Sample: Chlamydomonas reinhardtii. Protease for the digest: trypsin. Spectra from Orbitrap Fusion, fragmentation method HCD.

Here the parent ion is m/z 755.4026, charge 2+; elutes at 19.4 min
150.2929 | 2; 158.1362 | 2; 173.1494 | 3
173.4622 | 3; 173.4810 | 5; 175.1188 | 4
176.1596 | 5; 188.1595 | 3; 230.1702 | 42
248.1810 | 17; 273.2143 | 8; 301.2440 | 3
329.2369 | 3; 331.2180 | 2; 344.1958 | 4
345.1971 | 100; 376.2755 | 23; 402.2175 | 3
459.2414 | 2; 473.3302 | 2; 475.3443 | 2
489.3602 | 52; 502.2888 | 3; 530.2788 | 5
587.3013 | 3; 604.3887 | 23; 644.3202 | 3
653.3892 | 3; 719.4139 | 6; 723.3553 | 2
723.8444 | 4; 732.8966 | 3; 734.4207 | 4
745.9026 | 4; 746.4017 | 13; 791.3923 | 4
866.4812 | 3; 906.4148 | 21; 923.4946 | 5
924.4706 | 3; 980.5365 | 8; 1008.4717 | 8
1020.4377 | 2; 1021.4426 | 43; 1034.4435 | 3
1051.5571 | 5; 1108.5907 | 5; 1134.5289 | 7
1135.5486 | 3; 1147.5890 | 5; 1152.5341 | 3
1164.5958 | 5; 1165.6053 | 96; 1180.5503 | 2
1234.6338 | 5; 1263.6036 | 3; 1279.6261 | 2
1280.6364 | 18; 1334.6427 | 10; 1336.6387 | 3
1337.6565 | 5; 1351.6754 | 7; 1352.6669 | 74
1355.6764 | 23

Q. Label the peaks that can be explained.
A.
376.2755,y1
489.3602,y2
604.3887,y3
719.4139,y4
866.4812,y5
923.4946,y6
980.5365,y7
1051.5571,y8
1108.5907,y9
1165.6053,y10
345.1971,b1
402.2175,b2
459.2414,b3
530.2788,b4
587.3013,b5
644.3202,b6
791.3923,b7
906.4148,b8
1021.4426,b9
1134.5289,b10
1147.5890,y10-18
746.4017,precursor-18^2
230.1702,tag ion

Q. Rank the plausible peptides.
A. (tmt)-N(deam)GGAGGFDDLK(tmt)
Reliability: 99%
Other contenders: none

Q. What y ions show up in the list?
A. y1, y2, y3, y4, y5, y6, y7, y8, y9 and y10.

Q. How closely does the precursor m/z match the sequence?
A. Error +2.0 ppm vs. calculated m/z 755.4011.